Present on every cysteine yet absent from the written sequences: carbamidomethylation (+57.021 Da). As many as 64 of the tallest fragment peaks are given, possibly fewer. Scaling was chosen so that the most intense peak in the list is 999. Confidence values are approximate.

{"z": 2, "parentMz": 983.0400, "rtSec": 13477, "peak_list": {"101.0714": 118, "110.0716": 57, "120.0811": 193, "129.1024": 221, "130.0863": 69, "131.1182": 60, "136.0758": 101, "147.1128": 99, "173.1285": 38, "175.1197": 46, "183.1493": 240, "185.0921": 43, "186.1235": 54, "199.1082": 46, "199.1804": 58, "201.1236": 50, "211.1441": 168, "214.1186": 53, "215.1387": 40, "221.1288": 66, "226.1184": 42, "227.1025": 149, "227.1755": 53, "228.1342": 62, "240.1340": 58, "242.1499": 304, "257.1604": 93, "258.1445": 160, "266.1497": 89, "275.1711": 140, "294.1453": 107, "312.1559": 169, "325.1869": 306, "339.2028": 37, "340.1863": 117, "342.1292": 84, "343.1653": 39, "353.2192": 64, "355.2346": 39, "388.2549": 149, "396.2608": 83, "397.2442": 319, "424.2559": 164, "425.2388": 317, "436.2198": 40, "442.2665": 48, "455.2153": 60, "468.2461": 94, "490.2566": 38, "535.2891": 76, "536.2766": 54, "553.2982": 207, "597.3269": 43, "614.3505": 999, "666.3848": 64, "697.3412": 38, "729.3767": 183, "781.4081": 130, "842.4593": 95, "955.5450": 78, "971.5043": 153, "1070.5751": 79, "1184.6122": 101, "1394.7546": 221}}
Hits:
  QSLLQPLNVEIDPEIQK selected as M+1: fairly high
Modifications: none; Formula: C87H146N22O29; Bonds covered: 11 of 16; Taxon: Homo sapiens; Order taken from the database: Q1-L4, P6-L7, P13-E14
Assignments: y1 (147.1128), y2 (275.1711), y3 (388.2549), y5 (614.3505), y6 (729.3767), y7 (842.4593), y8 (971.5043), y9 (1070.5751), y10 (1184.6122), y12 (1394.7546), b4 (442.2665), y1-H2O (129.1024), y1-NH3 (130.0863), y2-H2O (257.1604), y2-NH3 (258.1445), y5-NH3 (597.3269), b3-NH3 (312.1559), b4-H2O (424.2559), b4-NH3 (425.2388), b5-NH3 (553.2982), a1 (101.0714), int. SL-CO (173.1285), int. PL-CO (183.1493), int. NV-CO (186.1235), int. PE-CO (199.1082), int. LL-CO (199.1804), int. SL (201.1236), int. PL (211.1441), int. NV (214.1186), int. QP (226.1184), int. PE (227.1025), int. LL (227.1755), int. LN (228.1342), int. LQ (242.1499), int. PLN (325.1869), int. LQP (339.2028), int. PEI (340.1863), int. DPE (342.1292), int. LLQ (355.2346), int. EIDP (455.2153), int. PEIQ (468.2461), int. PLNVEI (666.3848)

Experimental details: The analysed material came from Homo sapiens. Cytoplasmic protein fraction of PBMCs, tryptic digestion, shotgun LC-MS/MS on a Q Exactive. These are HCD spectra.